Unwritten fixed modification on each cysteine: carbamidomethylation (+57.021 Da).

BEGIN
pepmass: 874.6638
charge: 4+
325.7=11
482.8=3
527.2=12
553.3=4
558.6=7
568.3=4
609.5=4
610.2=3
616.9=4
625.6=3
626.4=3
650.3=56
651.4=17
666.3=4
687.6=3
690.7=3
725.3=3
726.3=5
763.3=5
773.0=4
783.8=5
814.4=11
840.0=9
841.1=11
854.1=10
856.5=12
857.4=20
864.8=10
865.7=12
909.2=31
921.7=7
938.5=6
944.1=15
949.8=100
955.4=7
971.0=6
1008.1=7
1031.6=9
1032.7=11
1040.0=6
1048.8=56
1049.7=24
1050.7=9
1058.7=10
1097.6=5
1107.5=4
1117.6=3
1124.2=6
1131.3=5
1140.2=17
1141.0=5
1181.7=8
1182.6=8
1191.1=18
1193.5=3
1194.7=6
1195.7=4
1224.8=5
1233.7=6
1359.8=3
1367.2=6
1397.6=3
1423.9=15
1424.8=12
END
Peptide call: GPQTVHDASNQS(+27.99)FQQYGNQYTPAGQLPPPPSR (prob. 0.30)
Precursor neutral mass: 3494.626 Da
Fragment assignments:
y5 553.3
y6 650.3
y6²⁺ 325.7
y12²⁺ 609.5
b11²⁺ 568.3
b13 1397.6
b16²⁺ 909.2
b19²⁺ 1058.7
b20²⁺ 1140.2
b25²⁺ 1367.2
b26²⁺ 1423.9
b11-H2O 1117.6
y6 13C 651.4

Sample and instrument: Sample: Arabidopsis thaliana. Digestion enzyme: trypsin. Acquired on LTQ Orbitrap Velos. MS2 resolution: low (0.5 m/z tolerance).